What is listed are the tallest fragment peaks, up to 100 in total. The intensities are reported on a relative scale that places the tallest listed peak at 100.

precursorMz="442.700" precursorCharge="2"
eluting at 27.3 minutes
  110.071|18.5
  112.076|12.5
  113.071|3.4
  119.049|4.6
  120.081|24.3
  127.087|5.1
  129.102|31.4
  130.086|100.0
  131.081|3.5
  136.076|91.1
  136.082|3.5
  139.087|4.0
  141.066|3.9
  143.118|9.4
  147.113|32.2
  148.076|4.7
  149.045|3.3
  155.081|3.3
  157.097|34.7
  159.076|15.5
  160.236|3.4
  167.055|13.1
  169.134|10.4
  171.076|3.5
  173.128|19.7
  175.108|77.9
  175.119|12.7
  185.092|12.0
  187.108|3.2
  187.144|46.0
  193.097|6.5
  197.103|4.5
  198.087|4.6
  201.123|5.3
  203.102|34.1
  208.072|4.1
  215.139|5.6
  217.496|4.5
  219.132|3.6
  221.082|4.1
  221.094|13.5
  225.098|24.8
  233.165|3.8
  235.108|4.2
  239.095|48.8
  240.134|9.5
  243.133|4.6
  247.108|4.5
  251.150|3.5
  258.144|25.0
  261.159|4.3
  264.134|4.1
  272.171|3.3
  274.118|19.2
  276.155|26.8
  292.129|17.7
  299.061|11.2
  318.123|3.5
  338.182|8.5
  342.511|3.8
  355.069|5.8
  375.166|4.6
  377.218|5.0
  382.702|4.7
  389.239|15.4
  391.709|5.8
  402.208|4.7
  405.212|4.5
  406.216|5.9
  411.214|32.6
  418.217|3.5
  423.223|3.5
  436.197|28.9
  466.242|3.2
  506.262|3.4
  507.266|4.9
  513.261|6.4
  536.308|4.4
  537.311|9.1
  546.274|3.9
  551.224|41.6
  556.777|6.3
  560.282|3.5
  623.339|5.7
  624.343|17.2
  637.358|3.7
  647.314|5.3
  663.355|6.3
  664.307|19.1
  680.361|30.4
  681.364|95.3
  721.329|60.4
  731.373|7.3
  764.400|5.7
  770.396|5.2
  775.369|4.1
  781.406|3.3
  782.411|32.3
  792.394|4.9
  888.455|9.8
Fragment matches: 136.08 (Imm-Y); 175.12 (y1); 193.10 (a2); 221.09 (b2); 318.12 (y2-NH3); 436.20 (y3); 551.22 (y4); 664.31 (y5); 721.33 (y6)
Putative IDs:
- YGIDTC(cam)R (0.98)
Chemical formula: C36H57N11O13S | Theoretical neutral mass: 883.3858 Da | Matched intensity: 19% | Bond coverage: 5 of 6 | Precursor neutral mass: 883.385 Da | Order taken from the database: T5-C6
Another precursor seems to contribute: TTGSFIEK (2+, m/z 441.73): 147.11 (y1); 203.10 (b2); 276.16 (y2); 389.24 (y3); 536.31 (y4); 623.34 (y5); 680.36 (y6); 781.41 (y7)

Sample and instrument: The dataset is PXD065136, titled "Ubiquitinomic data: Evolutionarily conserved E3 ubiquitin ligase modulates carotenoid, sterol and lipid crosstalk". The sample originates from Phaffia rhodozyma. Protein cleavage by trypsin. Mass spectrometer: Q Exactive HF-X. Fragmentation method: HCD.